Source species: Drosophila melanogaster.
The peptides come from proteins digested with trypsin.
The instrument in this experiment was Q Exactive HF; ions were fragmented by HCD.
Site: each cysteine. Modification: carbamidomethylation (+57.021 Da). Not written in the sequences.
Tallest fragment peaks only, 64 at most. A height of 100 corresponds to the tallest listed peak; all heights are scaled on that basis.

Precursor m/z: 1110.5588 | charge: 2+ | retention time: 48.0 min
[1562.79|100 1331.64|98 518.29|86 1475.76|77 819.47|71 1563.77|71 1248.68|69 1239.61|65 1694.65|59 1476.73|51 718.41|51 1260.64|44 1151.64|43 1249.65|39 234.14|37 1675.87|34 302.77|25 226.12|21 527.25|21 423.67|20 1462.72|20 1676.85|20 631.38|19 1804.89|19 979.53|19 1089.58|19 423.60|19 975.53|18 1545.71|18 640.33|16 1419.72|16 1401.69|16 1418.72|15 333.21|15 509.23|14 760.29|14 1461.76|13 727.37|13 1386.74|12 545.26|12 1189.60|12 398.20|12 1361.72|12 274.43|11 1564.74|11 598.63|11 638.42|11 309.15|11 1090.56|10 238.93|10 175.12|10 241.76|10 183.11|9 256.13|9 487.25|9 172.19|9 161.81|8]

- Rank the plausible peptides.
  AATATELSGGTGNNGVTSLGQVSK 0.99

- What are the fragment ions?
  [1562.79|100 [y17] 1331.64|98 [none] 518.29|86 [y5] 1475.76|77 [y16] 819.47|71 [y8] 1563.77|71 [none] 1248.68|69 [none] 1239.61|65 [none] 1694.65|59 [none] 1476.73|51 [none] 718.41|51 [y7] 1260.64|44 [y13] 1151.64|43 [none] 1249.65|39 [none] 234.14|37 [y2] 1675.87|34 [y18] 302.77|25 [none] 226.12|21 [b3-H2O] 527.25|21 [b6-H2O] 423.67|20 [none] 1462.72|20 [none] 1676.85|20 [none] 631.38|19 [y6] 1804.89|19 [y19] 979.53|19 [none] 1089.58|19 [y11] 423.60|19 [none] 975.53|18 [y10] 1545.71|18 [none] 640.33|16 [b7-H2O] 1419.72|16 [y15 M+1] 1401.69|16 [y15-NH3] 1418.72|15 [y15] 333.21|15 [y3] 509.23|14 [none] 760.29|14 [none] 1461.76|13 [none] 727.37|13 [b8-H2O] 1386.74|12 [none] 545.26|12 [b6] 1189.60|12 [none] 398.20|12 [b5-H2O] 1361.72|12 [y14] 274.43|11 [none] 1564.74|11 [none] 598.63|11 [none] 638.42|11 [none] 309.15|11 [none] 1090.56|10 [none] 238.93|10 [none] 175.12|10 [none] 241.76|10 [none] 183.11|9 [none] 256.13|9 [none] 487.25|9 [none] 172.19|9 [none] 161.81|8 [none]]

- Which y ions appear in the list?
  y2, y3, y5, y6, y7, y8, y10, y11, y13, y14, y15, y16, y17, y18 and y19.

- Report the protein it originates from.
  Uncharacterized protein, isoform C (Pripl4, Q9VYM7), residues 414 to 437 (other genes whose proteins hold it: 1).

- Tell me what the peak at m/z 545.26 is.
  The peak at m/z 545.26 is assigned to b6, which represents the first 6 residues (AATATE), charge 1+.

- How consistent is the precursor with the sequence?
  m/z calculated: 1110.5588. Resulting error: 0.0 ppm.